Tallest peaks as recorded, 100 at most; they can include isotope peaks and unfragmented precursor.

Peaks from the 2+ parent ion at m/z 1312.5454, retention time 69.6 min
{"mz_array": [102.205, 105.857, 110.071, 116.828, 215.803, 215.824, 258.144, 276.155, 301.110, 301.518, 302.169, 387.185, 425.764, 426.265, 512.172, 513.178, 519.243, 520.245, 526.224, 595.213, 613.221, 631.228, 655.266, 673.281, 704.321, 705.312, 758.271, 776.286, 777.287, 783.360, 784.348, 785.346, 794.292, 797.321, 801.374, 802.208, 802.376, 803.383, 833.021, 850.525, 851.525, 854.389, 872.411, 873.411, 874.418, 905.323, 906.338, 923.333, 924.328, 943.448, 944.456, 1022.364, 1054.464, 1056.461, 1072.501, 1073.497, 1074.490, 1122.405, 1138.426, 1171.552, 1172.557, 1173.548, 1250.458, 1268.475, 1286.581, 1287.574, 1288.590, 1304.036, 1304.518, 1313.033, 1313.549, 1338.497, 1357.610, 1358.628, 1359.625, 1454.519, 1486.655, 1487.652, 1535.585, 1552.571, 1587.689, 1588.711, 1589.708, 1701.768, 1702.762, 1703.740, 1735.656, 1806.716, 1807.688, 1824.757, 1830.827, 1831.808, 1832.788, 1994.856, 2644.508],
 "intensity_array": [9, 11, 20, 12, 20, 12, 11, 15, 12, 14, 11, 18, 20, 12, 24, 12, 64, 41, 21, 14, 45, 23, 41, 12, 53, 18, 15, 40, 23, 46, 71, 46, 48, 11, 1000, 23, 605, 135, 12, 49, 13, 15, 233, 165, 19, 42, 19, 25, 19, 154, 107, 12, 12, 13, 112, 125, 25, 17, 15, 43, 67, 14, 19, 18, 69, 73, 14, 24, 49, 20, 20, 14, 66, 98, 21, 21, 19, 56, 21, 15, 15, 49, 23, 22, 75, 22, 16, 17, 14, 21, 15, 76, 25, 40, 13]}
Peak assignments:
- 276.155: y_2
- 519.243: y_4
- 704.321: y_6
- 801.374: y_7
- 872.411: y_8
- 943.448: y_9
- 1072.501: y_10
- 1171.552: y_11
- 1286.581: y_12
- 1357.610: y_13
- 1486.655: y_14
- 1587.689: y_15
- 1701.768: y_16
- 1830.827: y_17
- 631.228: b_8
- 794.292: b_9
- 923.333: b_10
- 1138.426: b_12
- 1338.497: b_14
- 1552.571: b_16
- 258.144: y_2-H2O
- 387.185: y_3-H2O
- 783.360: y_7-H2O
- 784.348: y_7-NH3
- 854.389: y_8-H2O
- 1054.464: y_10-H2O
- 512.172: b_7-H2O
- 613.221: b_8-H2O
- 776.286: b_9-H2O
- 905.323: b_10-H2O
- 1250.458: b_13-NH3
- 1535.585: b_16-NH3
- 1735.656: b_18-NH3
- 1806.716: b_19-NH3
- 1304.036: precursor-NH3^2+
- 526.224: internal PGQNE
- 655.266: internal PGQNEE
- 513.178: b_7-H2O isotope
- 520.245: y_4 isotope
- 777.287: b_9-H2O isotope
- 785.346: y_7-NH3 isotope
- 802.376: y_7 isotope
- 803.383: y_7 2nd isotope
- 873.411: y_8 isotope
- 874.418: y_8 2nd isotope
- 924.328: b_10 isotope
- 944.456: y_9 isotope
- 1073.497: y_10 isotope
- 1287.574: y_12 isotope
Suggested sequence: GGDGGGETYENTEADVEAAPGQNEEK 99%
Mods: none
Elemental formula: C105H158N30O49
Monoisotopic mass: 2623.0794 Da
Mass error: -1.2 ppm
Bond coverage: 15 of 25
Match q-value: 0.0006
Neutral mass: 2623.076 Da

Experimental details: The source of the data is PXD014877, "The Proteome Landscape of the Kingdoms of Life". Protease for the digest: trypsin. Instrument used: Q Exactive. Fragmentation used: HCD.